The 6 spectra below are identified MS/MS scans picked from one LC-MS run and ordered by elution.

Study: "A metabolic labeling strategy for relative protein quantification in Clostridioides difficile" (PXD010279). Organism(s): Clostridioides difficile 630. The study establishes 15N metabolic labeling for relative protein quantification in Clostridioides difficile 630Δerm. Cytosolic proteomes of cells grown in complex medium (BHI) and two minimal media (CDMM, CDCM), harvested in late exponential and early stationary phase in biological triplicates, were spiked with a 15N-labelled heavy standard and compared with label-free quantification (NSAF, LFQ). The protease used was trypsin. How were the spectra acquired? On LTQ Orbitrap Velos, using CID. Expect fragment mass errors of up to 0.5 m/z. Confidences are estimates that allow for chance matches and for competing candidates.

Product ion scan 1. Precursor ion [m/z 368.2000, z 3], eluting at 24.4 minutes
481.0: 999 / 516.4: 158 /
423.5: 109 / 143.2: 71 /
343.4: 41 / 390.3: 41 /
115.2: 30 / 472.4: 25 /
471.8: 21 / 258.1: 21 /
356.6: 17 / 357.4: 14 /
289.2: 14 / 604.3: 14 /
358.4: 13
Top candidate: AADIKDVTNR [0.99]
Fragment assignments: {"481.0": "y8++", "516.4": "y9++", "423.5": "y7++", "143.2": "b2", "390.3": "y3", "115.2": "a2", "471.8": "y8-H2O++", "258.1": "b3", "289.2": "y2", "604.3": "y5"}

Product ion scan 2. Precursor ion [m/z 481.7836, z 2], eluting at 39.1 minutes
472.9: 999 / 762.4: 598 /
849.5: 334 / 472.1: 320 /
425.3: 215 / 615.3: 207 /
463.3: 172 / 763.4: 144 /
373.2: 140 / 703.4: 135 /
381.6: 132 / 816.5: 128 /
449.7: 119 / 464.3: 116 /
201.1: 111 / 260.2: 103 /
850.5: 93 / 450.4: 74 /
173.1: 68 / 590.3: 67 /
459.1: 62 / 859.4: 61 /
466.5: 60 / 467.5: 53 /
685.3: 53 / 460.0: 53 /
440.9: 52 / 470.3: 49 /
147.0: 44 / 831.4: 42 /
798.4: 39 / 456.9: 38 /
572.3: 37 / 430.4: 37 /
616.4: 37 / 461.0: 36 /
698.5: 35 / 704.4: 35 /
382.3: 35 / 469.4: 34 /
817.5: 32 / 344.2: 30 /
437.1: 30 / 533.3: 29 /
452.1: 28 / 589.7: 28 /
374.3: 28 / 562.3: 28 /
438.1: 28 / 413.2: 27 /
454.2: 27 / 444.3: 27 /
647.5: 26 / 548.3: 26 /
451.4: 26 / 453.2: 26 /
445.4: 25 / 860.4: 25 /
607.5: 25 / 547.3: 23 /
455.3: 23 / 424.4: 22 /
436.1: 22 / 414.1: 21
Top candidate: LSM[Oxidation]EIIIK [0.99]
Fragment assignments: {"472.9": "prec-H2O++", "762.4": "y6", "849.5": "y7", "425.3": "y7++", "615.3": "y5", "763.4": "y6 isotope", "373.2": "y3", "703.4": "b6", "381.6": "y6++", "816.5": "b7", "201.1": "b2", "260.2": "y2", "850.5": "y7 isotope", "173.1": "a2", "590.3": "b5", "459.1": "b4-H2O", "685.3": "b6-H2O", "147.0": "y1", "831.4": "y7-H2O", "798.4": "b7-H2O", "572.3": "b5-H2O", "616.4": "y5 isotope", "704.4": "b6 isotope", "469.4": "y4-NH3", "817.5": "b7 isotope", "374.3": "y3 isotope", "562.3": "a5"}

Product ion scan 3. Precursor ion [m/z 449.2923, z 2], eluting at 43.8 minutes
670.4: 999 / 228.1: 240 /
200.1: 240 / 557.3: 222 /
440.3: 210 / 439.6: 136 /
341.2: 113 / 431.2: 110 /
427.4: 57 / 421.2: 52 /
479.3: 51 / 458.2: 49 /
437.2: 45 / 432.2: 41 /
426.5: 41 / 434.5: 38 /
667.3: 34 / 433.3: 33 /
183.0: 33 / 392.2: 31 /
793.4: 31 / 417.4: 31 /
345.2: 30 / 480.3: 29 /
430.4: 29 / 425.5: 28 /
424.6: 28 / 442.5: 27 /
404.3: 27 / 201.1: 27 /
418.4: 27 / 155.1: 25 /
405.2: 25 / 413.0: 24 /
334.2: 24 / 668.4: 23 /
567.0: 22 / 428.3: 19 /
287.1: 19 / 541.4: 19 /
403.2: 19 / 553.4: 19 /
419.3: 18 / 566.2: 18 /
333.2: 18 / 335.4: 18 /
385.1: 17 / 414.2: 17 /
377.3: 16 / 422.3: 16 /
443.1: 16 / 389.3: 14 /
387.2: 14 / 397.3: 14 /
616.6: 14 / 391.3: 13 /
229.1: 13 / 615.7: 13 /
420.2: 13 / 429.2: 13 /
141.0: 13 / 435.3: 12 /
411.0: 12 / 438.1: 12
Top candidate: NIIVIPTK [0.99]
Fragment assignments: {"670.4": "y6", "228.1": "b2", "200.1": "a2", "557.3": "y5", "341.2": "b3", "458.2": "y4", "392.2": "y7++", "345.2": "y3"}

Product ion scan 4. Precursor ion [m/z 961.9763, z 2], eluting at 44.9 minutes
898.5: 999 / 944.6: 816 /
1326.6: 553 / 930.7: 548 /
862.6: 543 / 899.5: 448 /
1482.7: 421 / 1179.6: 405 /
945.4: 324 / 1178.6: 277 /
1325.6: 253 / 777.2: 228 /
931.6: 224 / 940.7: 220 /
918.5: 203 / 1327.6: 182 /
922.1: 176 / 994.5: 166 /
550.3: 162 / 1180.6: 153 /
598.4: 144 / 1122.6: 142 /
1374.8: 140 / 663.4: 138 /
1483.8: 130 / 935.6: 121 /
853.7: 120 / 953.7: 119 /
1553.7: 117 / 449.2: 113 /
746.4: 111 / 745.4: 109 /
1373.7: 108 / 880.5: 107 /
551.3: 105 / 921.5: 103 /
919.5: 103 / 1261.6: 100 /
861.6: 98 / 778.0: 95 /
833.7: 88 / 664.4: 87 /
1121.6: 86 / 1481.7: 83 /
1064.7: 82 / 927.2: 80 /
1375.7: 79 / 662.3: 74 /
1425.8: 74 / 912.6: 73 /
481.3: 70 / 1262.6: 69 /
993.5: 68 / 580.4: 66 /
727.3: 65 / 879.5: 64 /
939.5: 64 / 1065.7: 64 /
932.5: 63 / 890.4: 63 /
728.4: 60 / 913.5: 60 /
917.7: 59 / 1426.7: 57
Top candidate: SLGLAGVM[Oxidation]GGANSEITSNTK [0.99]
Fragment assignments: {"930.7": "b11", "1178.6": "y12", "1325.6": "y13", "931.6": "b11 isotope", "918.5": "y19++", "550.3": "y5", "598.4": "b7", "663.4": "y6", "449.2": "y4", "745.4": "b8", "1373.7": "b15", "1121.6": "y11", "1481.7": "y15", "1064.7": "y10", "481.3": "b6-H2O", "993.5": "y9", "580.4": "b7-H2O", "727.3": "b8-H2O", "879.5": "y8", "1065.7": "y10 isotope"}

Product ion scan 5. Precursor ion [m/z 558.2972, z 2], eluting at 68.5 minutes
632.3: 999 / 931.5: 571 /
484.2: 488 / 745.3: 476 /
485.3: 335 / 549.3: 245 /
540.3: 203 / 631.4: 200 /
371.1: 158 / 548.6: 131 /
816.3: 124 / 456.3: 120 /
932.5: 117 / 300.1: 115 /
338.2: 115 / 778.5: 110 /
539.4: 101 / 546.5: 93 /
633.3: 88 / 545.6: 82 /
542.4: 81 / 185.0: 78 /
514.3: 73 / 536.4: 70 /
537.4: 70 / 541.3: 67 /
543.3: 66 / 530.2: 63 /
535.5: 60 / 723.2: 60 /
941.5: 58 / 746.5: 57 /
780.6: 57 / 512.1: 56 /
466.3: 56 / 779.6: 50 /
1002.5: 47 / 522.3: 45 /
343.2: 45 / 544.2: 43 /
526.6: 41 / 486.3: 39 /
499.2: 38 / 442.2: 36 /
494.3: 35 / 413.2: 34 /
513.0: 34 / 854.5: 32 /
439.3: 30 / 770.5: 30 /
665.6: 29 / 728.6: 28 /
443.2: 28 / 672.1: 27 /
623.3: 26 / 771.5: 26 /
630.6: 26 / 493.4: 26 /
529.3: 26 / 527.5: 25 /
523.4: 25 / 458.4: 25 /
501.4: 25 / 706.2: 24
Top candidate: LADALFFYR [0.99]
Fragment assignments: {"632.3": "y4", "931.5": "y7", "484.2": "b5", "745.3": "y5", "485.3": "y3", "549.3": "prec-H2O++", "631.4": "b6", "371.1": "b4", "816.3": "y6", "932.5": "y7 isotope", "300.1": "b3", "338.2": "y2", "778.5": "b7", "633.3": "y4 isotope", "185.0": "b2", "941.5": "b8", "746.5": "y5 isotope", "779.6": "b7 isotope", "1002.5": "y8", "343.2": "a4", "486.3": "y3 isotope"}

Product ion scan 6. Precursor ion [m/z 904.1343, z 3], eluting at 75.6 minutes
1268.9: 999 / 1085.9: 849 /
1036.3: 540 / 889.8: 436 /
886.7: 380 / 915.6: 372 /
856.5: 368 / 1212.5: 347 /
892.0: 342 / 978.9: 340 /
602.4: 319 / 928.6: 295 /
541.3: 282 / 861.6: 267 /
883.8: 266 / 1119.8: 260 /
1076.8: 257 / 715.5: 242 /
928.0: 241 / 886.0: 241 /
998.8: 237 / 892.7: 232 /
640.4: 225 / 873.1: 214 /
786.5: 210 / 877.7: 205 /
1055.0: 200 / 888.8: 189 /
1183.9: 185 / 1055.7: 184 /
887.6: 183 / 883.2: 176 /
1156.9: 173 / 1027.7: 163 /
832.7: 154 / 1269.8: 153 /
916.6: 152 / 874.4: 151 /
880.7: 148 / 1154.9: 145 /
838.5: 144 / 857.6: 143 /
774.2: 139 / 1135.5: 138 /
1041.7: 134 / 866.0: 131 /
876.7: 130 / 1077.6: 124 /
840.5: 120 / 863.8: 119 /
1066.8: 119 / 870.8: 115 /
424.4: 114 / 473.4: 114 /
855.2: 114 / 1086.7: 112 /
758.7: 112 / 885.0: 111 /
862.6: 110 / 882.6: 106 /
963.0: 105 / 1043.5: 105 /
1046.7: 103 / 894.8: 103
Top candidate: EIQAVVDTPLQVDSSNVEALEQGLR [0.99]
Fragment assignments: {"1268.9": "b24++", "1085.9": "y20++", "1036.3": "y19++", "889.8": "b17-H2O++", "915.6": "y8", "856.5": "b8", "1212.5": "b23++", "978.9": "y18++", "602.4": "y5", "541.3": "b5", "1119.8": "b21++", "715.5": "y6", "928.0": "y17++", "998.8": "b19++", "640.4": "b6", "786.5": "y7", "1055.0": "b20++", "1183.9": "b22++", "916.6": "y8 isotope", "838.5": "b8-H2O", "857.6": "b8 isotope", "1066.8": "b10", "473.4": "y4", "963.0": "b18++"}